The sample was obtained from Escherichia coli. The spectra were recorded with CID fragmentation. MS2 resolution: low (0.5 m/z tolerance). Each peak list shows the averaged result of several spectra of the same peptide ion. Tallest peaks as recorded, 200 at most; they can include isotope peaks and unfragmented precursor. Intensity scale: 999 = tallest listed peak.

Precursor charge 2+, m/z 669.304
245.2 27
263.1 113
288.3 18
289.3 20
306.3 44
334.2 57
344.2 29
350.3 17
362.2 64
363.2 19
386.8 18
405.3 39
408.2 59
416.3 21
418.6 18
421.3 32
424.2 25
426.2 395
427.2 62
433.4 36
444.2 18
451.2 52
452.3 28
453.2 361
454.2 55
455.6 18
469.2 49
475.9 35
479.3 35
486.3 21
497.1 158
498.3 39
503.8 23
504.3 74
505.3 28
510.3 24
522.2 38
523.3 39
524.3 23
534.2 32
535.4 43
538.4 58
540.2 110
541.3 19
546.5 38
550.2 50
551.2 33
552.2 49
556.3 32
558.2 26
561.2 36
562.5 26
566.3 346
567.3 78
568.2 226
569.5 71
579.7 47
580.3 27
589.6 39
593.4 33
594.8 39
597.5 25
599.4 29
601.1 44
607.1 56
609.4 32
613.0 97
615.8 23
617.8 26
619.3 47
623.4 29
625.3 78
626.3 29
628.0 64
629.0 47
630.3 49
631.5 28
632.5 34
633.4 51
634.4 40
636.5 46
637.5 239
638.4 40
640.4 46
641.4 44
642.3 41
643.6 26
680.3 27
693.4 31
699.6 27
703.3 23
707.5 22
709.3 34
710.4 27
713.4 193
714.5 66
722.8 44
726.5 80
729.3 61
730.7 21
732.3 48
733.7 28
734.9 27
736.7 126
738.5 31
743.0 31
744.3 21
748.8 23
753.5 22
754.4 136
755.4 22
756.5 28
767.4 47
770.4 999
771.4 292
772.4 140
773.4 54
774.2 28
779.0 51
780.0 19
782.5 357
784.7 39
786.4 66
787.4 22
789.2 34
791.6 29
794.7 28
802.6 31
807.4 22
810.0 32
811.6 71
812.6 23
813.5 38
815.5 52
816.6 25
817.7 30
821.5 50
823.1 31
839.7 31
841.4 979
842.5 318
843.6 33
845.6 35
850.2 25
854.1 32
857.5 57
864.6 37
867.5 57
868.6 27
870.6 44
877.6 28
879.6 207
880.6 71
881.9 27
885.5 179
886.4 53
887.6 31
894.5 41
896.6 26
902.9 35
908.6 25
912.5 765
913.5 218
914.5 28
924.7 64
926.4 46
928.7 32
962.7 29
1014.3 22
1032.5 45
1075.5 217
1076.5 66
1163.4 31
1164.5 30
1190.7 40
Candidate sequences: {"M(+15.99)DYAAGFIFMR": "near certain"}
Modifications: oxidation on M1
Chemical formula: C61H88N14O16S2
Theoretical neutral mass: 1336.5944 Da
Protein: Enterobactin synthase component F (entF, P11454)
Organism: Escherichia coli
Order not shown by the fragments: M1-D2
Peak labels: 263.1 is b2 | 426.2 is b3 | 427.2 is b3+i | 453.2 is y3 | 454.2 is y3+i | 469.2 is a4 | 497.1 is b4 | 498.3 is b4+i | 540.2 is a5 | 550.2 is b5-18 | 566.3 is y4 | 567.3 is y4+i | 568.2 is b5 | 625.3 is b6 | 626.3 is b6+i | 713.4 is y5 | 714.5 is y5+i | 754.4 is b7-18 | 755.4 is b7-18+i | 770.4 is y6 | 771.4 is y6+i | 841.4 is y7 | 842.5 is y7+i | 885.5 is b8 | 886.4 is b8+i | 912.5 is y8 | 913.5 is y8+i | 1032.5 is b9 | 1075.5 is y9 | 1076.5 is y9+i | 1163.4 is b10